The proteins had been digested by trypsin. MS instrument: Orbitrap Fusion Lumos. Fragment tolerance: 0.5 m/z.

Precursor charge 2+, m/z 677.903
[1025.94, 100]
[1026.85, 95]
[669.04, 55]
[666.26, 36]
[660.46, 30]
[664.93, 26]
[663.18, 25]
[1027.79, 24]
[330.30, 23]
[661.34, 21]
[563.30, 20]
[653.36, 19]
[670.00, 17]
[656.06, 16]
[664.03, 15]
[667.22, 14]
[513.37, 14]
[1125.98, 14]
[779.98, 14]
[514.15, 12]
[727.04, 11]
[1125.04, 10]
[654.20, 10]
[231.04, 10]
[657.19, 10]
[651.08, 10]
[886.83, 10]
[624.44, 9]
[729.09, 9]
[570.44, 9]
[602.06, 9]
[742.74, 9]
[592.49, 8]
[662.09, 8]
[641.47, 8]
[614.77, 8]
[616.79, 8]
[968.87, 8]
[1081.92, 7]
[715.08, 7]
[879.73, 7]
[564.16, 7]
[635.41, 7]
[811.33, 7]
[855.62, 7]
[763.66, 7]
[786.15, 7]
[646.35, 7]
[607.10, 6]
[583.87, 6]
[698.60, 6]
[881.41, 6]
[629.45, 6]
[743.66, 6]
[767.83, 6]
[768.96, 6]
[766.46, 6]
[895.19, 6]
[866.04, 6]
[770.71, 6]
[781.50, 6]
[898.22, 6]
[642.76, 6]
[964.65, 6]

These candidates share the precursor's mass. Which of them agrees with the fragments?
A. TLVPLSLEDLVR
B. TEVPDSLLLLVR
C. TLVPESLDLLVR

TEVPDSLLLLVR, labeled B. Matching the b and y ions to the spectrum gives 3 for A, 11 for B and 4 for C.

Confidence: 90%
Annotation: {"231.04": "b2", "330.30": "b3", "563.30": "y10++", "629.45": "b6", "669.04": "p-H2O++", "742.74": "b7", "855.62": "b8", "968.87": "b9", "1025.94": "y9", "1081.92": "b10", "1125.04": "y10"}